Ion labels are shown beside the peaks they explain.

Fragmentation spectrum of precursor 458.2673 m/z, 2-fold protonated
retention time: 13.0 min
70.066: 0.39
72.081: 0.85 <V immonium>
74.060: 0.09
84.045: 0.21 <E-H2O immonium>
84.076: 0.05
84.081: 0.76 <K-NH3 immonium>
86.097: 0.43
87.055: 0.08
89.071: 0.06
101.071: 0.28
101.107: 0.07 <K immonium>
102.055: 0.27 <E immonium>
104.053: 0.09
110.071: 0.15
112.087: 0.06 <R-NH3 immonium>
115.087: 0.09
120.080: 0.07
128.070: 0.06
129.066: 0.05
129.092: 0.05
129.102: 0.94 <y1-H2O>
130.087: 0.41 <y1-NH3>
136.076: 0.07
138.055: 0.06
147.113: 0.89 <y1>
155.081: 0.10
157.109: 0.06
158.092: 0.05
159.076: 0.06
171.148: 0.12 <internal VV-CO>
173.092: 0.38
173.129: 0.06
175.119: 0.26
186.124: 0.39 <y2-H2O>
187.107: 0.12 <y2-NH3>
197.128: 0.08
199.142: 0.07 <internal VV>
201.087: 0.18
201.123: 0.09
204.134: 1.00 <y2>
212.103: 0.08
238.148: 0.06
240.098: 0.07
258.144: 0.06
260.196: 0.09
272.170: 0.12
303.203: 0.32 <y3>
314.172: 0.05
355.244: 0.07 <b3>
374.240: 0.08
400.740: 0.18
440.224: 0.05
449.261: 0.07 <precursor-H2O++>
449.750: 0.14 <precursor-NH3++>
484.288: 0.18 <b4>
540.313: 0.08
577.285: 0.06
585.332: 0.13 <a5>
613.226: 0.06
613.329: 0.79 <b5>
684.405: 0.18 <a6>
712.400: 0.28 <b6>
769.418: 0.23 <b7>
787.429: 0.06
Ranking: {"RVVEEVGK": "almost certain, 99%"}
Formula: C39H70N12O13 | Calculated mass: 914.5185 Da | Bond coverage: 5 of 7 | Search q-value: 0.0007 | Protein match: 10-formyltetrahydrofolate dehydrogenase (ALDH1L1, E1BMG9) | Observed mass: 914.520 Da | Residues the ladder does not order: R1-V3

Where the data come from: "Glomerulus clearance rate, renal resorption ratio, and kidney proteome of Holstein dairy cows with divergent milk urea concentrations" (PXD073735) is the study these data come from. The sample originates from Bos taurus. Digestion: trypsin. The instrument in this experiment was Q Exactive HF.